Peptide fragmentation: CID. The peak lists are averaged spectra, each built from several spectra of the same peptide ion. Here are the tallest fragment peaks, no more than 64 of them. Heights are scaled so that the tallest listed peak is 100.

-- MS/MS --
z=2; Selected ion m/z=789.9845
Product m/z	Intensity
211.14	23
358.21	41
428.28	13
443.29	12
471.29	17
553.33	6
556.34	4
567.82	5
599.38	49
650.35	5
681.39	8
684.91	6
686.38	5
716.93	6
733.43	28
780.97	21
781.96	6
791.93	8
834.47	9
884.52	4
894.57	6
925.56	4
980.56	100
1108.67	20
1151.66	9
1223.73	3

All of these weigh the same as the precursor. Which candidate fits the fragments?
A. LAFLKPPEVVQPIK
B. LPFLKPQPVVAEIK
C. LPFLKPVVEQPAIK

C, namely LPFLKPVVEQPAIK.

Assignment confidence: high, 99%
Assignments:
428.28	y4
556.34	y5 +Q
980.56	y9
1108.67	y10 +K
684.91	y12^2+ +FL
733.43	y13^2+ +P
211.14	b2 +LP
358.21	b3 +F
471.29	b4 +L
599.38	b5 +K
894.57	b8 +PVV
1151.66	b10 +EQ
716.93	b13^2+ +PAI
567.82	b10-NH3^2+
443.29	a4
780.97	p-H2O^2+
650.35	int(PVVEQP)